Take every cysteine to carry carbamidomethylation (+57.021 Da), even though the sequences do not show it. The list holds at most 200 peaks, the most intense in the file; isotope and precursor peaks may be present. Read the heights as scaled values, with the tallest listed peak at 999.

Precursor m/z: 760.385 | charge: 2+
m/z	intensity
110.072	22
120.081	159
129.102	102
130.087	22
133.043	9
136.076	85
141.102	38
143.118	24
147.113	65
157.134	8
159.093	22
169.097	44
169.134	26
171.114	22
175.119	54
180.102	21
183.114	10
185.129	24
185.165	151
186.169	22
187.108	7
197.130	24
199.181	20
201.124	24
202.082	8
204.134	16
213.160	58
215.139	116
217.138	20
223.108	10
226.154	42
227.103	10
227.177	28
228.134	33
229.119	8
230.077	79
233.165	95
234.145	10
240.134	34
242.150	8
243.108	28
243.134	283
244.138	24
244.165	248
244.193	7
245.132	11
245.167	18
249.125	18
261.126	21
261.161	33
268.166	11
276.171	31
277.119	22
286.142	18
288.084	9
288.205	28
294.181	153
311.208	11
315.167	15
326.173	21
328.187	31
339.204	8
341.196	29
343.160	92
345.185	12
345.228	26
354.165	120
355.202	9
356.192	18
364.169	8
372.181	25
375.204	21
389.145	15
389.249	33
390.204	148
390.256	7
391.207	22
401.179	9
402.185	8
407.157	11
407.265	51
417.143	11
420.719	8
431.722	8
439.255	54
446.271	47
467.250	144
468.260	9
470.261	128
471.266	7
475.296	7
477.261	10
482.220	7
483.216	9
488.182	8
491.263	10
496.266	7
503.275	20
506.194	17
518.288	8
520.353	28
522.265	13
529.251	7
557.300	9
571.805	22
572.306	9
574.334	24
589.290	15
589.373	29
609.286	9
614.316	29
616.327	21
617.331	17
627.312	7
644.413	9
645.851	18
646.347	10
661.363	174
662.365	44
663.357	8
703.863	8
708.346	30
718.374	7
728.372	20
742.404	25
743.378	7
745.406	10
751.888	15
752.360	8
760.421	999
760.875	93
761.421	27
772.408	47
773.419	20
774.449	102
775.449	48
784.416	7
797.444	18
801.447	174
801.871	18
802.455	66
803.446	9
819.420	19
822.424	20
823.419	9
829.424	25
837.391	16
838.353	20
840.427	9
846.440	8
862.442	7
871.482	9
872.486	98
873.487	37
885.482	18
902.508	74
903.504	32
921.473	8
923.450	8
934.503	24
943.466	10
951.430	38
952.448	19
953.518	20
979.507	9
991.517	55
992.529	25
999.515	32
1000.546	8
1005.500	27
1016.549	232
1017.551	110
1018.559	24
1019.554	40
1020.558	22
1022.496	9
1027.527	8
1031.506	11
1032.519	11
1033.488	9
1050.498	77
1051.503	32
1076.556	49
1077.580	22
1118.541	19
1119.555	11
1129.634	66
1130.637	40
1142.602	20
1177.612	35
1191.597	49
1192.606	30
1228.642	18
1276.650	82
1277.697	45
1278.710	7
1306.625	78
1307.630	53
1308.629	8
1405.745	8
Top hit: NDLWGHDLVPEPK
Conf.: 90%
Next best: none close
Modified residues: none | Molecular formula: C69H102N18O21 | Theoretical neutral mass: 1518.7467 Da | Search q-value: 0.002 | Source protein: Cytochrome c oxidase subunit 5A, mitochondrial (PSYICH_LOCUS12015, A0A9P0GJI6) | Organism: Psylliodes chrysocephalus | Observed mass: 1518.755 Da | Peptide ends: one end was not made by the enzyme
Peaks accounted for:
110.072,Imm-H
129.102,y1-H2O+
130.087,y1-NH3+
147.113,y1+
159.093,Imm-W
202.082,a2+
226.154,y2-H2O+
230.077,b2+
244.165,y2+
245.167,y2+ isotope
315.167,a3+
343.160,b3+
355.202,y3-H2O+
470.261,y4+
471.266,y4+ isotope
496.266,y9++
645.851,y11++
646.347,y11++ isotope
797.444,y7+
838.353,b7+
934.503,y8+
951.430,b8+
991.517,y9+
992.529,y9+ isotope
1050.498,b9+
1051.503,b9+ isotope

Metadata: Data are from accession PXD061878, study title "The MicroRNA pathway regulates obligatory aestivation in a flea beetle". Organism of origin: Psylliodes chrysocephalus. Experimental condition: material: whole body, adult females (pool of 4). Protease used: trypsin. Fragmentation was carried out by HCD, with Q Exactive as the instrument.